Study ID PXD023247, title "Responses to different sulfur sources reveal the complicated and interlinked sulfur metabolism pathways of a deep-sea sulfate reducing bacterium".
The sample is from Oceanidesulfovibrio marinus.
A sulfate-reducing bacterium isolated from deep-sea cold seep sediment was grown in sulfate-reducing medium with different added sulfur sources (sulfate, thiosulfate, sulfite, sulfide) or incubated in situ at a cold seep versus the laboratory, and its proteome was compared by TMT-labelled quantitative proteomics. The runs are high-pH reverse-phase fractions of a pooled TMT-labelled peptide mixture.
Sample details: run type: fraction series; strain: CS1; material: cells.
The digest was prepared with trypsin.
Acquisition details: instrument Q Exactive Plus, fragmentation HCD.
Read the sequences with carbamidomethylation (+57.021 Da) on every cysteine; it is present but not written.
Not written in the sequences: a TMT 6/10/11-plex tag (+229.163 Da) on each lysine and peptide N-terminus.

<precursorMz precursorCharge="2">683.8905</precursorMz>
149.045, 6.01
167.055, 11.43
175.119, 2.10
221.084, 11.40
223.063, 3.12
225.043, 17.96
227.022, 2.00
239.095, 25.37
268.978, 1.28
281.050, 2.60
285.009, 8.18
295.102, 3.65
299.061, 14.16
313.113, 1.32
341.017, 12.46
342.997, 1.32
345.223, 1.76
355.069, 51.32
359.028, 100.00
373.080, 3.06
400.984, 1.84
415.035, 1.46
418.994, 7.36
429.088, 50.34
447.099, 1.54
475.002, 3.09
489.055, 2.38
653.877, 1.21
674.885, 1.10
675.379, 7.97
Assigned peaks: {"y1 +R": 175.119, "y3 +LG": 345.223, "parent-H2O++": 674.885, "parent-NH3++": 675.379}
Plausible peptides:
* RIEAHGELGR (0.60)
* none of these (0.40)
Precursor neutral mass: 1365.766 Da